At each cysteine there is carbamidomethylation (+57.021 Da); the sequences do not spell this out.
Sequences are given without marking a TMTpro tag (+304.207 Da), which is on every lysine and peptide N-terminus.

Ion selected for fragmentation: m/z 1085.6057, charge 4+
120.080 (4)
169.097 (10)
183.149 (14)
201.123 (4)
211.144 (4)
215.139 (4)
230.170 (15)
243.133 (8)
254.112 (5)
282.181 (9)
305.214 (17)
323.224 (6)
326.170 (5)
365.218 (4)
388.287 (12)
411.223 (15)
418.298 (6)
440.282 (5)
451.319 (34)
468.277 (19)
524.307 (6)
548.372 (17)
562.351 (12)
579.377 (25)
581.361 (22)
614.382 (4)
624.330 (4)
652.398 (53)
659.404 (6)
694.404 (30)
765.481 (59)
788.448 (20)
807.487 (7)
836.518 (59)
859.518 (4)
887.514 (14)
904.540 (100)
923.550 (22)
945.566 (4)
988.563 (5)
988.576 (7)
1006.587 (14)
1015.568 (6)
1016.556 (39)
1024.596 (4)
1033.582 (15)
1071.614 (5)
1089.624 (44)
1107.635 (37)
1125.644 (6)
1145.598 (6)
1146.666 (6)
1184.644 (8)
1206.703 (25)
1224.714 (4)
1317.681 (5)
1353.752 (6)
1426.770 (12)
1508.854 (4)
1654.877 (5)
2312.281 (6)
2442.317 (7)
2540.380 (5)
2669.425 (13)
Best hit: YIAIASTTVETAEPEKEVEPALELLEPIDQK
Estimated confidence: 99%
Modifications: only the fixed ones
Chemical formula: C177[13C]21H323N37[15N]6O63
Calculated monoisotopic mass: 4338.3920 Da
Precursor error: +0.4 ppm
Matched intensity: 79%
Protein match: Rab GDP dissociation inhibitor alpha (Gdi1, P50396)
Species: Mus musculus
Order not fixed by the main ion series: T11-E13, P14-E17, V18-L24
Identified fragments: {"y1": 451.319, "y2": 579.377, "y3": 694.404, "y4": 807.487, "y5": 904.540, "y6": 1033.582, "y7": 1146.666, "b1": 468.277, "b2": 581.361, "b3": 652.398, "b4": 765.481, "b5": 836.518, "b6": 923.550, "b7": 1024.596, "b8": 1125.644, "b9": 1224.714, "b10": 1353.752, "b13": 1654.877, "b17": 2442.317, "y2-NH3": 562.351, "y5-NH3": 887.514, "y6-H2O": 1015.568, "y6-NH3": 1016.556, "b7-H2O": 1006.587, "b8-H2O": 1107.635, "b9-H2O": 1206.703, "a1": 440.282, "int. PA": 169.097, "int. PI-CO": 183.149, "int. TV": 201.123, "int. PI": 211.144, "int. LE-CO": 215.139, "int. LE": 243.133, "int. PAL": 282.181, "int. VEP": 326.170, "int. EPAL": 411.223, "int. PALEL": 524.307, "int. PEK": 659.404, "int. EPEK": 788.448, "cleaved tag": 305.214}

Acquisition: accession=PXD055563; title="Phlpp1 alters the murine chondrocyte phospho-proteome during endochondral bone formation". Species: Mus musculus. Sample conditions: material: chondrocytes; extract: total protein (unenriched); fraction: 11. Protease: trypsin. For these measurements the instrument was Orbitrap Fusion Lumos.